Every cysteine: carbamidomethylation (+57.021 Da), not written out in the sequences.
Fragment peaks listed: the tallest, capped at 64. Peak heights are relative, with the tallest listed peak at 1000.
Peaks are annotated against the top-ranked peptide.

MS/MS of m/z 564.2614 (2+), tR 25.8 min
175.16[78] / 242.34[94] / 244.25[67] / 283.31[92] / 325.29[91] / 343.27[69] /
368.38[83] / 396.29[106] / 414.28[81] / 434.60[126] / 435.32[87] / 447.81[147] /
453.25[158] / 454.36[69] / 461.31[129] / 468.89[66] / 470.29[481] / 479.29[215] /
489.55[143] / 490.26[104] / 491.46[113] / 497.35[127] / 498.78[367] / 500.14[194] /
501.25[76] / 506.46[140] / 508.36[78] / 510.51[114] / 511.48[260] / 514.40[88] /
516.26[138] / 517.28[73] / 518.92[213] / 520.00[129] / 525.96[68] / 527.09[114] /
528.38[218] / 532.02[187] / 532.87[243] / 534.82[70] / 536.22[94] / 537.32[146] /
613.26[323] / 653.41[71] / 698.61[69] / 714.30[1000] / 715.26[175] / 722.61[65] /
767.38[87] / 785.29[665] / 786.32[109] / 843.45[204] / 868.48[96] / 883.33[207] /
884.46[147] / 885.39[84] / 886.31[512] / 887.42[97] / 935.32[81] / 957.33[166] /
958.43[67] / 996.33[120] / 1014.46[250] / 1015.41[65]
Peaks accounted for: y1 at 175.16; y3 at 453.25; y4 at 613.26; y5 at 714.30; y6 at 785.29; y7 at 886.31; y8 at 957.33; y8^2 at 479.29; y9 at 1014.46; b4 at 343.27; b5 at 414.28; y6-H2O at 767.38; y8-H2O^2 at 470.29; y9-H2O^2 at 498.78; b4-H2O at 325.29; b5-H2O at 396.29; b6-H2O at 497.35; b9-H2O at 935.32; y5+i at 715.26; y6+i at 786.32; y7+i at 887.42; y8+i at 958.43; y9+i at 1015.41
Interpretation: IGATATCYDR - secure, 99%
Chemical formula: C46H74N14O17S
Calculated monoisotopic mass: 1126.5077 Da
Cleavages seen: 8 of 9
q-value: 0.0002
Measured neutral mass: 1126.508 Da
Order not fixed by the main ion series: Y8-D9

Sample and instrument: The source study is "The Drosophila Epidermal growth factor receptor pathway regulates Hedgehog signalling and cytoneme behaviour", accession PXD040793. The material is from Drosophila melanogaster. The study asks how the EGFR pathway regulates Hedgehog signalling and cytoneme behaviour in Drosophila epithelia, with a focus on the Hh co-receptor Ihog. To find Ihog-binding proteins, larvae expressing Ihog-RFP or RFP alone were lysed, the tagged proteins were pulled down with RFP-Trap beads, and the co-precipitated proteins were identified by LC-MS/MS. enzyme=trypsin. Fragmentation was carried out by CID, with LTQ Orbitrap Velos as the instrument. Expect fragment mass errors of up to 0.5 m/z.